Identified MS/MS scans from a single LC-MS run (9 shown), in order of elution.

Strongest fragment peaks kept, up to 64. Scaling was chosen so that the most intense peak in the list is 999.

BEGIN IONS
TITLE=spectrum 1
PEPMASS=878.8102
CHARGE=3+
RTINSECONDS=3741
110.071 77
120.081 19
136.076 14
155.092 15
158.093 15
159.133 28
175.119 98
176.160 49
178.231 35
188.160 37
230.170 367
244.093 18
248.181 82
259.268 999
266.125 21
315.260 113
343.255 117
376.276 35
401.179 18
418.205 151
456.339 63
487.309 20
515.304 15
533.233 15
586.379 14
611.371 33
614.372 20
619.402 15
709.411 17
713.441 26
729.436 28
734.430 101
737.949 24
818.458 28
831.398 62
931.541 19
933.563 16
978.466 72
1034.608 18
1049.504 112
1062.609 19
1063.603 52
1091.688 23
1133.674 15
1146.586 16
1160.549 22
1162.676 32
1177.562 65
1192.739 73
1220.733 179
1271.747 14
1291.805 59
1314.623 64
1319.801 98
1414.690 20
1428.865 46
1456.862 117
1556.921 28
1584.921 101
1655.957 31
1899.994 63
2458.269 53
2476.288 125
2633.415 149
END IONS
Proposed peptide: [TMT6plex]-ILYDK[TMT6plex]EVHQAFGLQDNER as its M+1 isotope - 99%
Elemental formula: C112[13C]8H187N29[15N]2O35 | Monoisotopic mass: 2632.4015 Da | Explained intensity: 58%
Matched peaks:
imm. H: 110.071
imm. F: 120.081
imm. Y: 136.076
y1-NH3: 158.093
y1: 175.119
tag ion: 230.170
internal-QD: 244.093
internal-HQ: 266.125
a1: 315.260
b1: 343.255
y3-NH3: 401.179
y3: 418.205
b2: 456.339
internal-K[TMT6plex]E: 487.309
y4: 533.233
internal-K[TMT6plex]EV: 586.379
b3: 619.402
b4: 734.430
y7: 831.398
y8: 978.466
y9: 1049.504
b5: 1091.688
y10: 1177.562
a6: 1192.739
b6: 1220.733
a7: 1291.805
y11: 1314.623
b7: 1319.801
a8: 1428.865
b8: 1456.862
a9: 1556.921
b9: 1584.921
b10: 1655.957
y14: 1899.994
precursor: 2633.415

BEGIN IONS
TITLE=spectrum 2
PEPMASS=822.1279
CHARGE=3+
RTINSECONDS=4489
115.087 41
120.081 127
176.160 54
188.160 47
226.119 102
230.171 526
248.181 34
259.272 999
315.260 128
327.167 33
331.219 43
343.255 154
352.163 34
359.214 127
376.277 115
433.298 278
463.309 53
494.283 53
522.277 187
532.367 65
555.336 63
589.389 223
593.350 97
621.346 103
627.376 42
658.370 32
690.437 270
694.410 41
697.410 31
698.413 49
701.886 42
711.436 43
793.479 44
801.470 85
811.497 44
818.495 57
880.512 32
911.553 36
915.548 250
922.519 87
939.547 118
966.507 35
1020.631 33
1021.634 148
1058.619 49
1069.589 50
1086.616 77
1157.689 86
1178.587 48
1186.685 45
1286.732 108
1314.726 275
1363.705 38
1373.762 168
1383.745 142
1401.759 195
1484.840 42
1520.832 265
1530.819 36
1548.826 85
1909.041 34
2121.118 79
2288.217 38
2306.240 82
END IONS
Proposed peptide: [TMT6plex]-IPDRVEFVESFPQTGVGK[TMT6plex] as its M+1 isotope - 99%
Elemental formula: C107[13C]8H181N25[15N]2O32 | Monoisotopic mass: 2462.3575 Da | Explained intensity: 64%
Matched peaks:
imm. F: 120.081
internal-PQ: 226.119
tag ion: 230.171
a1: 315.260
internal-PQT: 327.167
b1: 343.255
y1: 376.277
y2: 433.298
y3: 532.367
b3: 555.336
y4: 589.389
b8^2: 593.350
y5: 690.437
b4-NH3: 694.410
b4: 711.436
b5-NH3: 793.479
y6-NH3: 801.470
y6: 818.495
a6: 911.553
y7: 915.548
b6-NH3: 922.519
b6: 939.547
b15^2: 966.507
a7: 1058.619
b7-NH3: 1069.589
b7: 1086.616
a9: 1286.732
b9: 1314.726
a10: 1373.762
b10-H2O: 1383.745
b10: 1401.759
a11: 1520.832
b11-H2O: 1530.819
b11: 1548.826
y15: 1909.041
y17: 2121.118

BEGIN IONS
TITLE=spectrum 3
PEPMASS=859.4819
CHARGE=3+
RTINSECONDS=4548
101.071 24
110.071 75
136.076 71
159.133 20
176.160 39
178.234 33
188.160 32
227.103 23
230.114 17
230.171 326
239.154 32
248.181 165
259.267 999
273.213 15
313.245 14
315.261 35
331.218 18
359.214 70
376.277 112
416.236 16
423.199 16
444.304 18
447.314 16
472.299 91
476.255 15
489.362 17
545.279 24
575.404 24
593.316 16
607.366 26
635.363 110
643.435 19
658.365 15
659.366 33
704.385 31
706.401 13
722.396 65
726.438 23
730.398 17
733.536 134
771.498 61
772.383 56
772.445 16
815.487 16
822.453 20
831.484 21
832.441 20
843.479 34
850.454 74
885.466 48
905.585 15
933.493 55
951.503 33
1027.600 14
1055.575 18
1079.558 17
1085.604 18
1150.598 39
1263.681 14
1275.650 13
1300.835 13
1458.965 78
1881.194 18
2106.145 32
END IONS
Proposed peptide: [TMT6plex]-NQDGQLIGYGLSVQTPANLK[TMT6plex] as its M+2 isotope - 85%
Elemental formula: C108[13C]8H190N28[15N]2O35 | Monoisotopic mass: 2573.4219 Da | Explained intensity: 21%
Matched peaks:
imm. Q: 101.071
imm. Y: 136.076
tag ion: 230.171
y1: 376.277
y2: 489.362
y5: 771.498
b5: 772.383
b6: 885.466
b8: 1055.575
b10: 1275.650

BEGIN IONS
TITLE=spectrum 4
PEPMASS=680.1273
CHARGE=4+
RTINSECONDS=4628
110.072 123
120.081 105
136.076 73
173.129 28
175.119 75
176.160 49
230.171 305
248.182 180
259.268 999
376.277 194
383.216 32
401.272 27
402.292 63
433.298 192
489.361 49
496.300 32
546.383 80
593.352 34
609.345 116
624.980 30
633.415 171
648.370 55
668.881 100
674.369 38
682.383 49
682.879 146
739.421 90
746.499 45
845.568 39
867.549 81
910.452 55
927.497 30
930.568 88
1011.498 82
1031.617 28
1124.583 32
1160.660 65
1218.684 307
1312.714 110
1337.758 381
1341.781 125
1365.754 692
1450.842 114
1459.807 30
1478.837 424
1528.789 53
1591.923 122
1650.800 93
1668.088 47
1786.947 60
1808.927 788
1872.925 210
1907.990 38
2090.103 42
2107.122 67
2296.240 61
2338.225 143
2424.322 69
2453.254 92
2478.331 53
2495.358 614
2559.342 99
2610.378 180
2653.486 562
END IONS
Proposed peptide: [TMT6plex]-LDK[TMT6plex]DTEGFLLLTNDGQLAHR as its M+3 isotope - 90%
Elemental formula: C114[13C]8H198N30[15N]2O37 | Monoisotopic mass: 2713.4805 Da | Explained intensity: 15%
Matched peaks:
imm. H: 110.072
imm. F: 120.081
y1: 175.119
tag ion: 230.171
y3: 383.216
y4: 496.300
b7^2: 609.345
b8-NH3^2: 674.369
b8^2: 682.879
b9^2: 739.421
y8: 910.452
b4: 930.568
y9: 1011.498
b5: 1031.617
y10: 1124.583
b6: 1160.660

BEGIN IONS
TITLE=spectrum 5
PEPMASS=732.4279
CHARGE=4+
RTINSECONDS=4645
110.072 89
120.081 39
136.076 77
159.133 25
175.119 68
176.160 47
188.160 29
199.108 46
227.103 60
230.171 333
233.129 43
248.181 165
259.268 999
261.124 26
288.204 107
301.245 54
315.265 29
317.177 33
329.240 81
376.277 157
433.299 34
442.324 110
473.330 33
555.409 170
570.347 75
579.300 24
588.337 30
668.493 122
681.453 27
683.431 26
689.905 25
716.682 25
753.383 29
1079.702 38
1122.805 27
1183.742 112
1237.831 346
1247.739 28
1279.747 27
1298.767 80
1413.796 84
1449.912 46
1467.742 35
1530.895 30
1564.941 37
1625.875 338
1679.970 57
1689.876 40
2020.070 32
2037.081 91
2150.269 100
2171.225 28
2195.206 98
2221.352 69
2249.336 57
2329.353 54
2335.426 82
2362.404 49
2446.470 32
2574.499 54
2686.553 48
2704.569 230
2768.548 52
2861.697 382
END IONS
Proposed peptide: [TMT6plex]-VLLIPK[TMT6plex]DPN[Deamidated]DDK[TMT6plex]NVIM[Oxidation]EIR - 95%
Elemental formula: C122[13C]12H227N28[15N]3O38S | Monoisotopic mass: 2925.6818 Da | Explained intensity: 41%
Matched peaks:
y1: 175.119
tag ion: 230.171
y2: 288.204
a1: 301.245
b1: 329.240
b2: 442.324
b3: 555.409
internal-PK[TMT6plex]D: 570.347
b4: 668.493
internal-IPK[TMT6plex]D: 683.431
b6: 1122.805
y8-CH4SO: 1183.742
b7: 1237.831
y8: 1247.739
y9-CH4SO: 1298.767
y10-CH4SO: 1413.796
b9: 1449.912
b10: 1564.941
y12-CH4SO: 1625.875
b11: 1679.970
y12: 1689.876
y15-CH4SO: 2195.206
b16-CH4SO: 2446.470

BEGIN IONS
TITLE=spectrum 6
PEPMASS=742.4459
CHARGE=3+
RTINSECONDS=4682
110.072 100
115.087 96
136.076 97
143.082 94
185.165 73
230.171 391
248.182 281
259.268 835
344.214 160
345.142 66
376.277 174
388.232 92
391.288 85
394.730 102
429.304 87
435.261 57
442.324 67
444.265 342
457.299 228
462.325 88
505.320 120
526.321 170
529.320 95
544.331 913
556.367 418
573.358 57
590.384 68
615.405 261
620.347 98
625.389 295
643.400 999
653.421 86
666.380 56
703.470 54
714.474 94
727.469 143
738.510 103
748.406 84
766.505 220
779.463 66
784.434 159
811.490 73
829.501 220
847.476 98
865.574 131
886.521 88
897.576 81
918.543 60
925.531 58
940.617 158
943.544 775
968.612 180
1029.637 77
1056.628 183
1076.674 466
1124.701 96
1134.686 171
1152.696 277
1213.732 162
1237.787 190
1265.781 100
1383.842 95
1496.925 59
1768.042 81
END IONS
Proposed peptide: [TMT6plex]-RLLDLGAPSIIVQN[Deamidated]EK[TMT6plex] - 95%; or [TMT6plex]-RLLDLGAPSIIVQ[Deamidated]NEK[TMT6plex] - 5%
Elemental formula: C94[13C]8H175N23[15N]2O29 | Monoisotopic mass: 2224.3197 Da | Explained intensity: 20%
Matched peaks (best match):
tag ion: 230.171
y1: 376.277
y2: 505.320
y3: 620.347
b4: 727.469
y4: 748.406
y5: 847.476
b6: 897.576
b15^2: 925.531
a7: 940.617
b7: 968.612
a9: 1124.701
b9-H2O: 1134.686
b9: 1152.696
a10: 1237.787
b10: 1265.781

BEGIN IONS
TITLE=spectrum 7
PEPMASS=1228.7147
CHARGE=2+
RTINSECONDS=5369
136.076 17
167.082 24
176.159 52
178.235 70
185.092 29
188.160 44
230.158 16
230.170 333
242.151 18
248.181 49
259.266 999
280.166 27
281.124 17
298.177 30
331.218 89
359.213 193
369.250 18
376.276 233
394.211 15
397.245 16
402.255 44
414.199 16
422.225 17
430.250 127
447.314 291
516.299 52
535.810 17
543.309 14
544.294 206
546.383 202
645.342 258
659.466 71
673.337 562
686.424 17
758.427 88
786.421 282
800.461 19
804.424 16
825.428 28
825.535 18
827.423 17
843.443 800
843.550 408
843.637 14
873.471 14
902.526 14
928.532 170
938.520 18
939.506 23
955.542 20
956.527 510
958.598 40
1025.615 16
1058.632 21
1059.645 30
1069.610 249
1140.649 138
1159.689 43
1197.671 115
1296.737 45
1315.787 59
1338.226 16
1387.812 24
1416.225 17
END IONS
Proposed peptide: [TMT6plex]-EANELGILAGVTTNPSLVAK[TMT6plex] as its M+1 isotope - 99%
Elemental formula: C103[13C]8H189N25[15N]2O34 | Monoisotopic mass: 2454.4099 Da | Explained intensity: 78%
Matched peaks:
internal-PS-H2O: 167.082
internal-PS: 185.092
tag ion: 230.170
internal-LAG: 242.151
internal-PSL-H2O: 280.166
internal-PSL: 298.177
a1: 331.218
b1: 359.213
y1: 376.276
internal-PSLV: 397.245
a2: 402.255
internal-NELG: 414.199
b2: 430.250
y2: 447.314
a3: 516.299
b3: 544.294
y3: 546.383
a4: 645.342
y4: 659.466
b4: 673.337
a5: 758.427
b5: 786.421
b6-H2O: 825.428
y6-H2O: 825.535
b6: 843.443
y6: 843.550
a7: 928.532
b7-H2O: 938.520
b7-NH3: 939.506
b7: 956.527
b8: 1069.610
b9: 1140.649
y9: 1159.689
b10: 1197.671
b11: 1296.737
y11: 1315.787

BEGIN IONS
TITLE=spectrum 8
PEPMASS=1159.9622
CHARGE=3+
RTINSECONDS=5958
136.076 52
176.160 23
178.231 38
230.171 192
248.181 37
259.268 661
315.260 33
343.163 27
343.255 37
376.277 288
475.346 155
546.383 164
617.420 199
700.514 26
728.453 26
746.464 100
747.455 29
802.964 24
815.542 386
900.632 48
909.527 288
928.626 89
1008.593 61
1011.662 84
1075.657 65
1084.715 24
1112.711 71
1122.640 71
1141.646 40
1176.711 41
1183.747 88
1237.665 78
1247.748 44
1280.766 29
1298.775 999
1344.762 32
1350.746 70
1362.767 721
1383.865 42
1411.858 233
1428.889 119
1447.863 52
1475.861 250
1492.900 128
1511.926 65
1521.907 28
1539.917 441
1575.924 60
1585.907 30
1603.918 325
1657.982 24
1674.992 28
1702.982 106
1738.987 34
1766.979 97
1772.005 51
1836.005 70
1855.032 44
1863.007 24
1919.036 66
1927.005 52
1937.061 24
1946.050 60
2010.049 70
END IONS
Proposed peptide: [TMT6plex]-IK[TMT6plex]DLM[Oxidation]TADLQYC[Carbamidomethyl]TVLDNVYEAAVK[TMT6plex] as its M+1 isotope - 99%
Elemental formula: C146[13C]12H257N32[15N]3O47S2 | Monoisotopic mass: 3475.8551 Da | Explained intensity: 79%
Matched peaks:
imm. Y: 136.076
tag ion: 230.171
a1: 315.260
internal-LDN: 343.163
b1: 343.255
y1: 376.277
y2: 475.346
y3: 546.383
y4: 617.420
b2: 700.514
y5-H2O: 728.453
y5: 746.464
b3: 815.542
a4: 900.632
y6: 909.527
b4: 928.626
y7: 1008.593
b5-CH4SO: 1011.662
b5: 1075.657
b6-CH4SO: 1112.711
y8: 1122.640
b6: 1176.711
b7-CH4SO: 1183.747
y9: 1237.665
b7: 1247.748
b8-CH4SO: 1298.775
b8-H2O: 1344.762
y10: 1350.746
b8: 1362.767
b9-CH4SO: 1411.858
a9: 1447.863
b9: 1475.861
b10-CH4SO: 1539.917
a10: 1575.924
b10-H2O: 1585.907
b10: 1603.918
b11-CH4SO: 1702.982
a11: 1738.987
b11: 1766.979
b12-CH4SO: 1863.007
b12: 1927.005
b13-H2O: 2010.049

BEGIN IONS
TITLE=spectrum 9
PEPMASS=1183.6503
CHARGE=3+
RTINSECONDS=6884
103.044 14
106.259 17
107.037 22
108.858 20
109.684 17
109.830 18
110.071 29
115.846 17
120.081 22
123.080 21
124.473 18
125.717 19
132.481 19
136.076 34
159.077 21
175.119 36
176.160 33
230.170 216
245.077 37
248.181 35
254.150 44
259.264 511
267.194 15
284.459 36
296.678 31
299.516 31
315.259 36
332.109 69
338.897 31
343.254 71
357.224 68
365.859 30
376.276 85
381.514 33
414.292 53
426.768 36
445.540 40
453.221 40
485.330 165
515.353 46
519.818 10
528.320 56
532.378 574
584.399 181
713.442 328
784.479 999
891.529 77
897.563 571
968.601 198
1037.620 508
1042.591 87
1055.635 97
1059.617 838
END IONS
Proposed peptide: [TMT6plex]-IAAVEAIASLVSEDELSADYVIPAPFDK[TMT6plex]R as its M+1 isotope - 90%
Elemental formula: C155[13C]8H261N35[15N]2O50 | Monoisotopic mass: 3546.9227 Da | Explained intensity: 79%
Matched peaks:
imm. F: 120.081
imm. Y: 136.076
internal-AS: 159.077
y1: 175.119
tag ion: 230.170
internal-ED: 245.077
a1: 315.259
internal-SED: 332.109
b1: 343.254
b2: 414.292
b3: 485.330
y2-NH3: 515.353
y2: 532.378
b4: 584.399
b5: 713.442
b6: 784.479
y5: 891.529
b7: 897.563
b8: 968.601
b9-H2O: 1037.620
y7-NH3: 1042.591
b9: 1055.635
y7: 1059.617

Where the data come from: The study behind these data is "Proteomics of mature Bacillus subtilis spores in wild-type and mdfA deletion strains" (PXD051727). Sample organism: Bacillus subtilis PY79. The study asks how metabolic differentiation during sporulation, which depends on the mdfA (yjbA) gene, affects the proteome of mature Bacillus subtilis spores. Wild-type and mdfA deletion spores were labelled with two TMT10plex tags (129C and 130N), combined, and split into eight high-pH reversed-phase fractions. The digest was prepared with trypsin. Spectra were acquired on Orbitrap Fusion.